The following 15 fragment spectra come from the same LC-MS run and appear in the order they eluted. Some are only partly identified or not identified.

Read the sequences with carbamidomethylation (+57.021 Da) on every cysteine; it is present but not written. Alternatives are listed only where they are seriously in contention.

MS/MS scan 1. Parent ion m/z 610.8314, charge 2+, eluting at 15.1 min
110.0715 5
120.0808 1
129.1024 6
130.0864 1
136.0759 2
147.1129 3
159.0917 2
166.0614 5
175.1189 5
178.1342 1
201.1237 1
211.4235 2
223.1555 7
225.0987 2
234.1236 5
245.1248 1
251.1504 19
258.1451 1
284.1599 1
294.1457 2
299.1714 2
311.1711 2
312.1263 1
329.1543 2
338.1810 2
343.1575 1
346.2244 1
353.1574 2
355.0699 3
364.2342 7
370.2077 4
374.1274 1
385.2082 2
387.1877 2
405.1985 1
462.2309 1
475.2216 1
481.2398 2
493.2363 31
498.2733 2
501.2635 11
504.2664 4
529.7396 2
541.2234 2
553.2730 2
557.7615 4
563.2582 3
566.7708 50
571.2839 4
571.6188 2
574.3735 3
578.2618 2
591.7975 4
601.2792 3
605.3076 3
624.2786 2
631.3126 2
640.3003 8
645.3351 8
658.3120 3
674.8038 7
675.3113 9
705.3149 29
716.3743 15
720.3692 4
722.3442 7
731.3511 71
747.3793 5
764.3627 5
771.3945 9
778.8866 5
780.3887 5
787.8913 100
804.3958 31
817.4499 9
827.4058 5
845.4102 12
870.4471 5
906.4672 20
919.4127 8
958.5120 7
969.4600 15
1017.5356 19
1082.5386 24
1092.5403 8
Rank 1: KWTSLTVEEK (0.90)
Modifications: none
Mass error: +2.8 ppm
Stretches of unproven order: T3-L5
Matched peaks: 129.1024: y1-H2O, 130.0864: y1-NH3, 147.1129: y1, 159.0917: imm. W, 258.1451: y2-H2O, 387.1877: y3-H2O, 405.1985: y3, 504.2664: y4, 605.3076: y5, 906.4672: y8, 1092.5403: y9

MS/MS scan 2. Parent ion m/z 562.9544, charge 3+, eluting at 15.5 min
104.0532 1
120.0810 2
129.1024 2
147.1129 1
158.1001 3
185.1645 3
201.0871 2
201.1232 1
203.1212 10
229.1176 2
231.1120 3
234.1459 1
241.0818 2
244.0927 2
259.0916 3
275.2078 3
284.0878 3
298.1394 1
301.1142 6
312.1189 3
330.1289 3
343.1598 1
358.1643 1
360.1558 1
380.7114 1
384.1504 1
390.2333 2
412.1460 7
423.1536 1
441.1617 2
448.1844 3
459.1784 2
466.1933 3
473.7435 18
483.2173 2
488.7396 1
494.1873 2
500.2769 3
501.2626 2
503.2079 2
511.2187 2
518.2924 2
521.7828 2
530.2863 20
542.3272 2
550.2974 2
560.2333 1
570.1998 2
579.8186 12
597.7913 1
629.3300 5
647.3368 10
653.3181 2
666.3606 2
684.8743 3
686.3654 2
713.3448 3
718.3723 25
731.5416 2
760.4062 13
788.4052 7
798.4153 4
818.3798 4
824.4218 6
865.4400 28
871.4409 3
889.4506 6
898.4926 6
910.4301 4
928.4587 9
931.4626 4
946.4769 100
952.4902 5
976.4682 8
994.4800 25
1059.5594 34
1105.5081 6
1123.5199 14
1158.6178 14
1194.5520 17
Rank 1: EGDQVVIGECRPLSK (0.99)
Modifications: only the fixed ones
Mass error: +0.4 ppm
Stretches of unproven order: E1-V5, C10-L13
Matched peaks: 129.1024: y1-H2O, 147.1129: y1, 201.1232: LS internal, 234.1459: y2, 244.0927: DQ internal, 284.0878: b3-H2O, 301.1142: GDQ internal, 343.1598: DQV internal, 380.7114: y6^2, 412.1460: b4-H2O, 473.7435: y8^2, 511.2187: b5-H2O, 530.2863: y9^2, 579.8186: y10^2, 684.8743: y12-NH3^2, 760.4062: y6, 871.4409: y7-H2O, 889.4506: y7, 910.4301: b9-NH3, 928.4587: y8-H2O, 946.4769: y8, 1059.5594: y9, 1158.6178: y10
Probable co-eluting peptide: MVEEAEEFAEQDKK, 3+, precursor 561.59. Ions: 275.2078: y2, 360.1558: b3, 390.2333: y3, 518.2924: y4, 647.3368: y5, 718.3723: y6, 865.4400: y7, 994.4800: y8, 1123.5199: y9

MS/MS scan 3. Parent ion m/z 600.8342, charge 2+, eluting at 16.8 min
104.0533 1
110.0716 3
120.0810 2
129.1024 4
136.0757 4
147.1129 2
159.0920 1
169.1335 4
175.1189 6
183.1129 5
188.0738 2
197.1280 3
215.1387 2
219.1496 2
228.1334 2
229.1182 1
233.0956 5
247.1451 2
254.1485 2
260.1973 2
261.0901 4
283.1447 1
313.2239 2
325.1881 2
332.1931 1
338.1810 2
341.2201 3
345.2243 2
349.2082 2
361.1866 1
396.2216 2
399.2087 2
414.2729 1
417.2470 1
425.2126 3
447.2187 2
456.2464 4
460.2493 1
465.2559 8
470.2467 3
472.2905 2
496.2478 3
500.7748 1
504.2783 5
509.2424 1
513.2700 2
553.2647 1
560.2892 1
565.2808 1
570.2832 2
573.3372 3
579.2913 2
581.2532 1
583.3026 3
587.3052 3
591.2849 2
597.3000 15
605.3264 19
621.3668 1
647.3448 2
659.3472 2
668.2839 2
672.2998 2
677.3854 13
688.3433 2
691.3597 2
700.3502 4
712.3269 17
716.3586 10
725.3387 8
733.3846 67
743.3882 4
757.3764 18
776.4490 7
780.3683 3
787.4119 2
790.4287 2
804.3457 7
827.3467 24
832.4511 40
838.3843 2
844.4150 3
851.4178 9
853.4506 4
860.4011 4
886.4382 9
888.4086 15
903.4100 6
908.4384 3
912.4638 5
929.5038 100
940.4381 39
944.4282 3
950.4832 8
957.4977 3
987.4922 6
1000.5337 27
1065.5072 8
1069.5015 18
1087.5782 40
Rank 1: ISAPVQTSLER (0.99)
Modifications: none
Mass error: +2.4 ppm
Stretches of unproven order: L9-E10
Matched peaks: 169.1335: PV-CO internal, 175.1189: y1, 183.1129: b2-H2O, 197.1280: PV internal, 228.1334: VQ internal, 254.1485: b3-H2O, 325.1881: PVQ internal, 396.2216: APVQ internal, 417.2470: y3, 456.2464: y8-H2O^2, 465.2559: y8^2, 500.7748: y9^2, 504.2783: y4, 513.2700: PVQTS internal, 605.3264: y5, 716.3586: y6-NH3, 733.3846: y6, 832.4511: y7, 929.5038: y8, 1000.5337: y9, 1087.5782: y10
Probable co-eluting peptide: MELDDTASYR, 2+, precursor 600.76. Ions: 261.0901: b2, 338.1810: y2, 425.2126: y3, 496.2478: y4, 597.3000: y5, 712.3269: y6, 940.4381: y8

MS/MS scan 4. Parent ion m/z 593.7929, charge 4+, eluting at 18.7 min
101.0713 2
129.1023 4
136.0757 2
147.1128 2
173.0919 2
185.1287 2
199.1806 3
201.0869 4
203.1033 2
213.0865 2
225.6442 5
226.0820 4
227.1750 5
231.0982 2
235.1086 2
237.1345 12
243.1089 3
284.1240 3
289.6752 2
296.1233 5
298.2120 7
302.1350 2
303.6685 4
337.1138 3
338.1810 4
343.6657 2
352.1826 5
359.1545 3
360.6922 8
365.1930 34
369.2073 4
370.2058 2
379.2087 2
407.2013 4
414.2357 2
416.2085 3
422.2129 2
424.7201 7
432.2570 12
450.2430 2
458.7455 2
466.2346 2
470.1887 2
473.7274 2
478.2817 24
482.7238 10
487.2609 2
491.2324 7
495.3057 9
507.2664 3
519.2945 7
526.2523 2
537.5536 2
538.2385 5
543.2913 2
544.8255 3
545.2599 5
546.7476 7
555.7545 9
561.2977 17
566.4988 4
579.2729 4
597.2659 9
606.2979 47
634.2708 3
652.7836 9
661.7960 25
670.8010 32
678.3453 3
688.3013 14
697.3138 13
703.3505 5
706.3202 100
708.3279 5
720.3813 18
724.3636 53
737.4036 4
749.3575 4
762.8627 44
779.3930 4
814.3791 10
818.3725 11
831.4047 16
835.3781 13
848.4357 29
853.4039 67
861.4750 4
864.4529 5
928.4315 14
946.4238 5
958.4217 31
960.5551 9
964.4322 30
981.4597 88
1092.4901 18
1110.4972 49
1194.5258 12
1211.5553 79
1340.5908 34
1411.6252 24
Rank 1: VHQIQNQLAETEQEYEREK (0.99)
Modifications: none
Mass error: +0.9 ppm
Stretches of unproven order: V1-H2, R17-E18
Matched peaks: 101.0713: imm. Q, 129.1023: y1-H2O, 136.0757: imm. Y, 147.1128: y1, 173.0919: AE-CO internal, 185.1287: LA internal, 201.0869: AE internal, 203.1033: ET-CO internal, 213.0865: ET-H2O internal, 231.0982: ET internal, 237.1345: b2, 243.1089: QN internal, 284.1240: AET-H2O internal, 302.1350: AET internal, 303.6685: b5^2, 352.1826: b6-NH3^2, 359.1545: TEQ internal, 360.6922: b6^2, 365.1930: b3, 370.2058: QIQ internal, 379.2087: HQI internal, 416.2085: b7-NH3^2, 424.7201: b7^2, 432.2570: y3, 478.2817: b4, 482.7238: y7-NH3^2, 491.2324: y7^2, 507.2664: HQIQ internal, 543.2913: y4-H2O, 546.7476: y8-H2O^2, 555.7545: y8^2, 561.2977: y4, 597.2659: y9-H2O^2, 661.7960: y10-H2O^2, 670.8010: y10^2, 697.3138: y11-H2O^2, 703.3505: b6-NH3, 706.3202: y11^2, 720.3813: b6, 724.3636: y5, 762.8627: y12^2, 818.3725: y13-NH3^2, 831.4047: b7-NH3, 848.4357: b7, 853.4039: y6, 964.4322: y7-NH3, 981.4597: y7, 1092.4901: y8-H2O, 1110.4972: y8, 1194.5258: y9-NH3, 1211.5553: y9, 1340.5908: y10, 1411.6252: y11

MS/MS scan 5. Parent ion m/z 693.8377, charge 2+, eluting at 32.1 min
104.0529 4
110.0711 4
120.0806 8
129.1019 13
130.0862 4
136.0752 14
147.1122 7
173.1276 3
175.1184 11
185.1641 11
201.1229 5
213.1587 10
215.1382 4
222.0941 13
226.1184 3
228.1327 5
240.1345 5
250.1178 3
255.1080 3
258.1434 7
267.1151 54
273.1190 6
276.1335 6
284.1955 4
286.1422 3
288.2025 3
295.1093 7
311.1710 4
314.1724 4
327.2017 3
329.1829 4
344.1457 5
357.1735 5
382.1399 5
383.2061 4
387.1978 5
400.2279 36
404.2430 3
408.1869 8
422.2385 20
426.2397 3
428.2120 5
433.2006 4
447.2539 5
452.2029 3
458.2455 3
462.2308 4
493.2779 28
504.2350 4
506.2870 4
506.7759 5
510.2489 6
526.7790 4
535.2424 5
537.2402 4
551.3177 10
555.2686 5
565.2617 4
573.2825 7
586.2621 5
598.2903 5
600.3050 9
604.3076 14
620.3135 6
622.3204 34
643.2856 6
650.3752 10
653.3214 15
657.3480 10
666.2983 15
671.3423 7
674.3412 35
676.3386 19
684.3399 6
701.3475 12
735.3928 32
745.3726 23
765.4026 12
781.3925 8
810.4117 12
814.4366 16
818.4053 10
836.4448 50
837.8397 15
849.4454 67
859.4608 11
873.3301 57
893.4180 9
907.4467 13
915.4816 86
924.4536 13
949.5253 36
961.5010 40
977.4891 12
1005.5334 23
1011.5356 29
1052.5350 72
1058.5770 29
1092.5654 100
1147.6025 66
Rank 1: MYSGVNLEAFQK (0.99)
Modifications: none
Mass error: -2.9 ppm
Stretches of unproven order: M1-Y2, G4-V5, F10-Q11
Matched peaks: 104.0529: imm. M, 120.0806: imm. F, 129.1019: y1-H2O, 130.0862: y1-NH3, 136.0752: imm. Y, 147.1122: y1, 258.1434: y2-NH3, 267.1151: a2, 295.1093: b2, 314.1724: LEA internal, 327.2017: VNL internal, 357.1735: NLE internal, 382.1399: b3, 422.2385: y3, 428.2120: NLEA internal, 493.2779: y4, 604.3076: y5-H2O, 622.3204: y5, 735.3928: y6, 849.4454: y7, 1005.5334: y9, 1092.5654: y10

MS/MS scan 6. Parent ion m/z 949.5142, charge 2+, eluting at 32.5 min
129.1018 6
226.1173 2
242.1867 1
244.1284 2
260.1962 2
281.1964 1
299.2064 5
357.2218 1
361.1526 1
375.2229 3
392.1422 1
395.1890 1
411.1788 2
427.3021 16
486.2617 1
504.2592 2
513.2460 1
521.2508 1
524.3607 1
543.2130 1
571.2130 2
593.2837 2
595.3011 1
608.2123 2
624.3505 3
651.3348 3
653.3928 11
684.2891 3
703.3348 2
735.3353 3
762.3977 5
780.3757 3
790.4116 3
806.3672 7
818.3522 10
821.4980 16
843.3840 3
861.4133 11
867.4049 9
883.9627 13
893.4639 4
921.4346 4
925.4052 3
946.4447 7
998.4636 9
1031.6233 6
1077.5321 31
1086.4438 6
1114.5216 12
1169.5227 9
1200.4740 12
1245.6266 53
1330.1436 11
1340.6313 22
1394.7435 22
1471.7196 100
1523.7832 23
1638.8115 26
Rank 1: KGLKPEPAPLSEFEDKL (0.99)
Modifications: none
Mass error: -3.1 ppm
Stretches of unproven order: K1-L3, P7-A8, P9-L10
Matched peaks: 242.1867: y2-H2O, 244.1284: DK internal, 260.1962: y2, 281.1964: b3-H2O, 299.2064: b3, 375.2229: y3, 392.1422: FED internal, 395.1890: PEPA internal, 427.3021: b4, 486.2617: y4-H2O, 504.2592: y4, 524.3607: b5, 595.3011: PAPLSE internal, 624.3505: b12^2, 651.3348: y5, 653.3928: b6, 762.3977: b14^2, 780.3757: y6, 821.4980: b8, 867.4049: y7, 883.9627: b16^2, 1031.6233: b10, 1077.5321: y9, 1245.6266: y11, 1394.7435: b13, 1471.7196: y13, 1523.7832: b14, 1638.8115: b15

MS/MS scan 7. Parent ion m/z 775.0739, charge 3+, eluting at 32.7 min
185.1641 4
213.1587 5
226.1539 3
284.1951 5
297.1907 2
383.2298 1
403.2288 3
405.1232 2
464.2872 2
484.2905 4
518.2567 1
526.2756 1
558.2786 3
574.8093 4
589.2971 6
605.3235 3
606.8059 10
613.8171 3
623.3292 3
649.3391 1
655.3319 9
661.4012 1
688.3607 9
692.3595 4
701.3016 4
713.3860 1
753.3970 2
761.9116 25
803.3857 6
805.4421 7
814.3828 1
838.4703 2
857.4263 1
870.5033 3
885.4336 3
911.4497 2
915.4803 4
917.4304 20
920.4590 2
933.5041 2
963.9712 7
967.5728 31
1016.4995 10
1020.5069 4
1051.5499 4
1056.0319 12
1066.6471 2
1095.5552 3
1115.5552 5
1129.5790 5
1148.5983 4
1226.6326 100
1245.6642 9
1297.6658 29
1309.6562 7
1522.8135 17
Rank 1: VIAISSDDPKAPLVNDVADVER (0.99)
Modifications: none
Mass error: -2.9 ppm
Stretches of unproven order: V1-I2, S6-D8, V20-R22
Matched peaks: 185.1641: a2, 213.1587: b2, 226.1539: PK internal, 284.1951: b3, 297.1907: PKA internal, 403.2288: y3, 405.1232: SSDD internal, 518.2567: y4, 589.2971: y5, 613.8171: y11^2, 649.3391: y12^2, 688.3607: y6, 713.3860: y13^2, 753.3970: y14-NH3^2, 761.9116: y14^2, 803.3857: y7, 911.4497: y17-H2O^2, 917.4304: y8, 920.4590: y17^2, 963.9712: y18^2, 1016.4995: y9, 1020.5069: y19^2, 1056.0319: y20^2, 1129.5790: y10, 1226.6326: y11, 1297.6658: y12, 1522.8135: y14

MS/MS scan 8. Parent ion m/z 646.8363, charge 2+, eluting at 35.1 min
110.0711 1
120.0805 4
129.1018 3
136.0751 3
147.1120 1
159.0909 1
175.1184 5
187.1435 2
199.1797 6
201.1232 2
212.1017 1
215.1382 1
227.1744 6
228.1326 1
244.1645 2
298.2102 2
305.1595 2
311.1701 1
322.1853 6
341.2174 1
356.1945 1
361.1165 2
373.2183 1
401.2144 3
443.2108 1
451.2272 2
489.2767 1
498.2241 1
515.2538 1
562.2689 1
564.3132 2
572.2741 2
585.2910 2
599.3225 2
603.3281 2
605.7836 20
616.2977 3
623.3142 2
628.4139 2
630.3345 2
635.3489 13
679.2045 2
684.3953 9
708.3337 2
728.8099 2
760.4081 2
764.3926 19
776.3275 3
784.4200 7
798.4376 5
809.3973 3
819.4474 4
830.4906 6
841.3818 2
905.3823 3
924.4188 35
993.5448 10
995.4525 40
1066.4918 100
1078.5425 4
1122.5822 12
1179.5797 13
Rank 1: ILAACEALEFR (0.99)
Modifications: only the fixed ones
Mass error: -1.1 ppm
Stretches of unproven order: none
Matched peaks: 120.0805: imm. F, 175.1184: y1, 199.1797: a2, 227.1744: b2, 298.2102: b3, 305.1595: y2-NH3, 322.1853: y2, 361.1165: ACE internal, 443.2108: EALE internal, 451.2272: y3, 564.3132: y4, 635.3489: y5, 764.3926: y6, 924.4188: y7, 995.4525: y8, 1066.4918: y9, 1179.5797: y10

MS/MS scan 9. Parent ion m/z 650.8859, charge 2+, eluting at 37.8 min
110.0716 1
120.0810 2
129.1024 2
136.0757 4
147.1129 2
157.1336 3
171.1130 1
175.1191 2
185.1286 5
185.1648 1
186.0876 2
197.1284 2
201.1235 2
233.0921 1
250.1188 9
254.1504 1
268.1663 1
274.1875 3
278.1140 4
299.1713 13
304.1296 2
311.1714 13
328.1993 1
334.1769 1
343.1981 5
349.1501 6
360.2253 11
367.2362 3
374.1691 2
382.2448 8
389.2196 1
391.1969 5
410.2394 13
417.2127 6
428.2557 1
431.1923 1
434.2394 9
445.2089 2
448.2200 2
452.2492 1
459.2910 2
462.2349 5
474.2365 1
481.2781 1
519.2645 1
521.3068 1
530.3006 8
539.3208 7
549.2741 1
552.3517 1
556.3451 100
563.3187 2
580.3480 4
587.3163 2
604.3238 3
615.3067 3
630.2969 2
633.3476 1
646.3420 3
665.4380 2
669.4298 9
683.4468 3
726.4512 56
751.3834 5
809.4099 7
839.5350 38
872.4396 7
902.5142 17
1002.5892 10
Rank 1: LANYLGIPVNVK (0.99)
Modifications: none
Mass error: +1.7 ppm
Stretches of unproven order: L1-A2, N10-V11
Matched peaks: 129.1024: y1-H2O, 136.0757: imm. Y, 147.1129: y1, 157.1336: a2, 171.1130: LG internal, 185.1286: b2, 186.0876: AN internal, 197.1284: PV internal, 250.1188: NY-CO internal, 268.1663: GIP internal, 278.1140: NY internal, 299.1713: b3, 311.1714: PVN internal, 334.1769: YLG internal, 343.1981: y3-NH3, 349.1501: ANY internal, 360.2253: y3, 367.2362: GIPV internal, 391.1969: NYL internal, 410.2394: PVNV internal, 434.2394: a4, 445.2089: b4-NH3, 448.2200: NYLG internal, 459.2910: y4, 462.2349: b4, 539.3208: y5-NH3, 556.3451: y5, 669.4298: y6, 726.4512: y7, 839.5350: y8, 1002.5892: y9

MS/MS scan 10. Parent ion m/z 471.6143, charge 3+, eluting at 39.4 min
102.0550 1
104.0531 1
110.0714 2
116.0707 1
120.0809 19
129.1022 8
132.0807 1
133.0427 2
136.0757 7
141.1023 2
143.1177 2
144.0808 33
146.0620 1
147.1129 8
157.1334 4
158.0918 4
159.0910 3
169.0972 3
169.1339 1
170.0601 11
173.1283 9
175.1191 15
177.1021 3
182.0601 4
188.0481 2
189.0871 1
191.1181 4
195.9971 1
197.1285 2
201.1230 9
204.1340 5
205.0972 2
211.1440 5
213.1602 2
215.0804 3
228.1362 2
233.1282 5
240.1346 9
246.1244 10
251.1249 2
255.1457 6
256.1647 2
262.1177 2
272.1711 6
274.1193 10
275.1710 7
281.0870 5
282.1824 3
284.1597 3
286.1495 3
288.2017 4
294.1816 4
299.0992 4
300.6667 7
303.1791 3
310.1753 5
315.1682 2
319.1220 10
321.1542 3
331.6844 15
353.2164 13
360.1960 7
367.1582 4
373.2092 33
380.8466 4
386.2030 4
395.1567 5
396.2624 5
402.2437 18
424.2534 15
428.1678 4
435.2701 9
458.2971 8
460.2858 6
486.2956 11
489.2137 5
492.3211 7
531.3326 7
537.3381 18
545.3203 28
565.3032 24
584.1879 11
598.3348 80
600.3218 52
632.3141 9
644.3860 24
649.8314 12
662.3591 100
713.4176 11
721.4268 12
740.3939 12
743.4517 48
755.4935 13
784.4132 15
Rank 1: LPAALALTPYVQR (0.99)
Modifications: none
Mass error: +1.7 ppm
Stretches of unproven order: L1-P2, L5-A6, L7-T8
Matched peaks: 136.0757: imm. Y, 158.0918: y1-NH3, 175.1191: y1, 211.1440: b2, 240.1346: PAA internal, 256.1647: AAL internal, 282.1824: b3, 286.1495: y2-NH3, 303.1791: y2, 331.6844: y5^2, 353.2164: b4, 373.2092: y6-H2O^2, 402.2437: y3, 424.2534: PAALA internal, 537.3381: b6, 565.3032: y4, 662.3591: y5

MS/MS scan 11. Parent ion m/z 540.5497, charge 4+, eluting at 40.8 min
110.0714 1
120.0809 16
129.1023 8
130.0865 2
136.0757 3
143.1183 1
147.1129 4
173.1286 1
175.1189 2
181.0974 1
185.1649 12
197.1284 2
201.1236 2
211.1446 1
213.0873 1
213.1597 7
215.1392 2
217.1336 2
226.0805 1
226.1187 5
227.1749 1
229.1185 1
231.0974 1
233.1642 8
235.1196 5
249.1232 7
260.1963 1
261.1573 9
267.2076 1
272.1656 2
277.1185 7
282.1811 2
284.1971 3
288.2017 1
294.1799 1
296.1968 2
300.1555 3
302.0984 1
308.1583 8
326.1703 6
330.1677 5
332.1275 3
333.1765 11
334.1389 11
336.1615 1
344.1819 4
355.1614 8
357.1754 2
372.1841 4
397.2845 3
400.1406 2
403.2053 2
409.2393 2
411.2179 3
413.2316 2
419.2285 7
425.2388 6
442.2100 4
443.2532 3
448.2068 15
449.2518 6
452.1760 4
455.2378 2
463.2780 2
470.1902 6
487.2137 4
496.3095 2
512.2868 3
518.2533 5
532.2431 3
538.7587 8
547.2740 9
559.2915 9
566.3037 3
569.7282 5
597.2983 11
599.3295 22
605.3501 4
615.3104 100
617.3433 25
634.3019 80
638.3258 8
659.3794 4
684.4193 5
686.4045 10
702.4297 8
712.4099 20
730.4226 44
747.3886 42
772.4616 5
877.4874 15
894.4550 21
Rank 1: VLFEGILLKPSM(+15.99)VTPGAENK (0.90)
Modifications: oxidation on M12
Mass error: -0.5 ppm
Stretches of unproven order: V1-L2, F3-I6, L8-T14, G16-E18
Matched peaks: 120.0809: imm. F, 129.1023: y1-H2O, 130.0865: y1-NH3, 147.1129: y1, 185.1649: a2, 213.1597: b2, 226.1187: PGA internal, 261.1573: y2, 284.1971: GIL internal, 300.1555: EGI internal, 308.1583: y6^2, 332.1275: PSM(+15.99) internal, 334.1389: FEG internal, 355.1614: PGAE internal, 372.1841: y3-H2O, 397.2845: GILL internal, 518.2533: y5, 532.2431: PSM(+15.99)VT internal, 597.2983: y6-H2O, 615.3104: y6, 659.3794: b6, 772.4616: b7

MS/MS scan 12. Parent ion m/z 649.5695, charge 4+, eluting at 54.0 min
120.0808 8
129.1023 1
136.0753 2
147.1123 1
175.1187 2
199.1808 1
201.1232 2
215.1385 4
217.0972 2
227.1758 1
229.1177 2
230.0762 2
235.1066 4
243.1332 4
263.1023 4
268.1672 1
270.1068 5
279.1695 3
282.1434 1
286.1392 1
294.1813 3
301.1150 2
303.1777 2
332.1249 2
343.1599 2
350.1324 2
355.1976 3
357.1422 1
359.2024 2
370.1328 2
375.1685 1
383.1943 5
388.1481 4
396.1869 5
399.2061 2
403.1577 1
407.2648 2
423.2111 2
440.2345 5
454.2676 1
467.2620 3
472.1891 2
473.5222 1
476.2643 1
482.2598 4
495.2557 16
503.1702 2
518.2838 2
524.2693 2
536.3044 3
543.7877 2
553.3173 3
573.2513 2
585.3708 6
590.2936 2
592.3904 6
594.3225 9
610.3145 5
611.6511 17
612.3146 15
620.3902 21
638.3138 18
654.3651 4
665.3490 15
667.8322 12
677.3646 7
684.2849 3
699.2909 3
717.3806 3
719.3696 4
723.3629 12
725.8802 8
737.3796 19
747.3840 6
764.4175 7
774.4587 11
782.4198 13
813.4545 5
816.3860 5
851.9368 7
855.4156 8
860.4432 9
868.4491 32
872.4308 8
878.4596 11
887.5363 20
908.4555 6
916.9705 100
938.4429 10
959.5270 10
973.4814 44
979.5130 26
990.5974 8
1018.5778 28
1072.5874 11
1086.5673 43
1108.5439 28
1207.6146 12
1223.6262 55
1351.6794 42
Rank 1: GEGRYSLQGGNVGPHNPESISNIGR (0.55); else other (0.45)
Matched peaks: 136.0753: imm. Y, 175.1187: y1, 543.7877: y10^2, 611.6511: y18^3, 612.3146: y11^2, 638.3138: b13^2, 908.4555: y18-NH3^2, 916.9705: y18^2, 1086.5673: y10, 1223.6262: y11

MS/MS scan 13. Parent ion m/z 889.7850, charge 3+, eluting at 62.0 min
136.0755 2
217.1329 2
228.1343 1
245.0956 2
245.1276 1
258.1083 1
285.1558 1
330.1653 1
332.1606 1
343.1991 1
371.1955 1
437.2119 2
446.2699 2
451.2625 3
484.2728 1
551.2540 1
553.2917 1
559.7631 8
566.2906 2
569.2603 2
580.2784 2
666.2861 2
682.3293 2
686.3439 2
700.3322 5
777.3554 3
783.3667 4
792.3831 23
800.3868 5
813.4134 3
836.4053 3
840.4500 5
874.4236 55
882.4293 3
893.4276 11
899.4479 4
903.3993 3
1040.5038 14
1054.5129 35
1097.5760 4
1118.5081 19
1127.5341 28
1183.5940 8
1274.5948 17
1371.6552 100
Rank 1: NGGSSGLQVVVQGIPFSFTPEDLYR (0.90)
Modifications: none
Mass error: -0.3 ppm
Stretches of unproven order: N1-V9, V11-G13, P20-E21, L23-R25
Matched peaks: 136.0755: imm. Y, 217.1329: PF-CO internal, 228.1343: QV internal, 245.1276: PF internal, 285.1558: VQG internal, 332.1606: PFS internal, 451.2625: y3, 566.2906: y4, 686.3439: y11^2, 783.3667: b9-NH3, 792.3831: y6, 800.3868: b9, 882.4293: b10-NH3, 893.4276: y7, 899.4479: b10, 1040.5038: y8, 1127.5341: y9, 1183.5940: b13, 1274.5948: y10, 1371.6552: y11

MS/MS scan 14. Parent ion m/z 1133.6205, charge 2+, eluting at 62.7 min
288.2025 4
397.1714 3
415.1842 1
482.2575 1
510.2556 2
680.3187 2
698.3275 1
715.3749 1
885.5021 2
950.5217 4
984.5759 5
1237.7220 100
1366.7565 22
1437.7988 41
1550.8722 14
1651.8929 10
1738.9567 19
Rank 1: ELGDISTLAEPGVVQQLIDLR (0.90)
Modifications: none
Mass error: +2.1 ppm
Stretches of unproven order: E1-D4, P11-V13, Q15-D19, L20-R21
Matched peaks: 288.2025: y2, 397.1714: b4-H2O, 415.1842: b4, 510.2556: b5-H2O, 698.3275: b7-H2O, 885.5021: y7, 984.5759: y8, 1237.7220: y11, 1366.7565: y12, 1437.7988: y13, 1550.8722: y14, 1651.8929: y15, 1738.9567: y16

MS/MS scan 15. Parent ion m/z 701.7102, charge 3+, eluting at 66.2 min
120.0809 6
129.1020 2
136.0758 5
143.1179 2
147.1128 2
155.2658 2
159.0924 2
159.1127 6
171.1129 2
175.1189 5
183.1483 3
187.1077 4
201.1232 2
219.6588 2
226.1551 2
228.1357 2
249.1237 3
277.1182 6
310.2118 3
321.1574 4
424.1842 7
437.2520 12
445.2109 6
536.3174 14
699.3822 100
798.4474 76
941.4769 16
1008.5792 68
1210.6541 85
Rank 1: SVFEFLAVDSPLVYVVYR (0.90)
Modifications: none
Mass error: -0.0 ppm
Stretches of unproven order: S1-V2, F3-V8, D9-S10, P11-L12, V16-Y17
Matched peaks: 120.0809: imm. F, 136.0758: imm. Y, 143.1179: AV-CO internal, 159.1127: a2, 171.1129: AV internal, 175.1189: y1, 187.1077: b2, 249.1237: FE-CO internal, 277.1182: FE internal, 310.2118: PLV internal, 321.1574: y2-NH3, 424.1842: FEF internal, 437.2520: y3, 445.2109: b4-H2O, 536.3174: y4, 699.3822: y5, 798.4474: y6, 1008.5792: y8, 1210.6541: y10

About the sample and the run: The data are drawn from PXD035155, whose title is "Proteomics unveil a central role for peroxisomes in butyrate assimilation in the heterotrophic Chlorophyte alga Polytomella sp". Sample from Polytomella sp. SAG 198.80. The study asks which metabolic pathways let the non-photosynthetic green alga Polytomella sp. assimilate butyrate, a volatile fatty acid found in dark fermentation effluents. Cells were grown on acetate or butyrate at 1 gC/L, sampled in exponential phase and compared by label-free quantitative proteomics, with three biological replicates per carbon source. The sample: strain: SAG 198.80; material: cells; medium: HBP medium with butyrate (1 gC/L); time: exponential growth phase. Proteins were cut into peptides with trypsin. Instrument of acquisition: Q Exactive HF.